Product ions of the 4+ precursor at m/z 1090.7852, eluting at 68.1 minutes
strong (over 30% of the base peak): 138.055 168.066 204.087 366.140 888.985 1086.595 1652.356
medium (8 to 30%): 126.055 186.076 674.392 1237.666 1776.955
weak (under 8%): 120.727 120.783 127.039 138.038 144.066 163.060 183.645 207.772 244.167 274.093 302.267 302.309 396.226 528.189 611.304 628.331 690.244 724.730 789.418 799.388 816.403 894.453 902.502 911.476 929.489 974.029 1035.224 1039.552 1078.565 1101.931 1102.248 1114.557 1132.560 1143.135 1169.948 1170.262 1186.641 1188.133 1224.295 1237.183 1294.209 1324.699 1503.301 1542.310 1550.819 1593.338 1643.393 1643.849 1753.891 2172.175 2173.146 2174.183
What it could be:
1) IADTN[Glycan:HexNAc3Hex4]ITSIPQGLPPSLTELHLDGNKISR with an M+2 precursor (0.90)
PTMs: an N-glycan of composition HexNAc3Hex4 on N5
Chemical formula: C183H305N41O80
Theoretical neutral mass: 4357.1058 Da
Cleavages seen: 10 of 28
Taxon: Homo sapiens
Measured neutral mass: 4359.112 Da (M+2 peak)
Residues the ladder does not order: I1-I6, P10-Q11, G12-L13, P14-L20, G24-R29
Explained peaks:
674.392	y6
789.418	y7
902.502	y8
1039.552	y9
1776.955	y16
888.985	y16++
974.029	y18++
2172.175	y20
1086.595	y20++
724.730	y20+++
1143.135	y21++
1186.641	y22++
1237.183	y23++
628.331	b6
816.403	b8
929.489	b9
1324.699	b13
611.304	b6-NH3
799.388	b8-NH3
911.476	b9-H2O
138.055	ox HexNAc fragment
144.066	ox HexNAc fragment
168.066	ox HexNAc-2H2O
186.076	ox HexNAc-H2O
204.087	ox HexNAc
366.140	ox HexHexNAc
528.189	ox Hex2HexNAc
1101.931	Y1+++
1550.819	Y0++
1652.356	Y1++
1753.891	Y2++
396.226	int(IPQG)

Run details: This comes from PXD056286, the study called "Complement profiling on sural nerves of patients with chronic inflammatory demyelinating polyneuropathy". The sample material stems from Homo sapiens. Conditions of this sample: material: sural nerve. The digesting enzyme was trypsin. Precursors were fragmented using HCD; instrument: Q Exactive HF.